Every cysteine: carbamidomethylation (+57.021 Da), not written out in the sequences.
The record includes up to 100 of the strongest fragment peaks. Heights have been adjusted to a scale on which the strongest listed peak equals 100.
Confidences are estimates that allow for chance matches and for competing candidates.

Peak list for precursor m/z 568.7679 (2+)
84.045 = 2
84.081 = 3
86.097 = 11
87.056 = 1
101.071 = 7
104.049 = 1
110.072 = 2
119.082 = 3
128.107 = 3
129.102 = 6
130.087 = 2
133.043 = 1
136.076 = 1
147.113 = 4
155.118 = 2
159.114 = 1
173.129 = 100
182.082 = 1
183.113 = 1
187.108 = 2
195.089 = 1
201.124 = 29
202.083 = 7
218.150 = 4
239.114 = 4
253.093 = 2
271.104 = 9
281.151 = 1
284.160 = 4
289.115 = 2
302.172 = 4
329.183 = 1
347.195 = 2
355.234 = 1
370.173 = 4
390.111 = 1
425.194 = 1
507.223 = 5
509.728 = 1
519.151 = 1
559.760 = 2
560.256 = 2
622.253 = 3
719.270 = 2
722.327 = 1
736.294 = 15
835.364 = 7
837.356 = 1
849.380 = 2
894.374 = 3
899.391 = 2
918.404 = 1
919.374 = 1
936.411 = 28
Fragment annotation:
- 173.129: a2+
- 201.124: b2+
- 936.411: y8+
- 736.294: y6+
- 835.364: y7+
- 129.102: y1-H2O+
- 507.223: y4+
- 284.160: b3-H2O+
- 302.172: b3+
- 147.113: y1+
- 218.150: y2+
- 84.081: imm. K-NH3
- 622.253: y5+
- 130.087: y1-NH3+
- 84.045: imm. E-H2O
- 719.270: y6-NH3+
- 560.256: precursor-NH3++
- 347.195: y3+
- 559.760: precursor-H2O++
- 390.111: int NDC
- 509.728: y9-NH3++
- 183.113: b2-H2O+
- 519.151: int NDCE
- 133.043: imm. C(cam)
- 329.183: y3-H2O+
- 918.404: y8-H2O+
- 87.056: imm. N
Candidates:
- TVTVNDCEAK (prob. 99%)
Modifications: only the fixed ones; Molecular formula: C45H77N13O19S; Calculated monoisotopic mass: 1135.5179 Da; Bonds covered: 8 of 9; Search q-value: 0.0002; Organism: Mus musculus; Residues the ladder does not order: T1-V2

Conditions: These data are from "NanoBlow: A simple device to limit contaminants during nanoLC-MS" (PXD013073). The sample derives from Mus musculus. The protease here was trypsin. Instrument and fragmentation method: Q Exactive, HCD.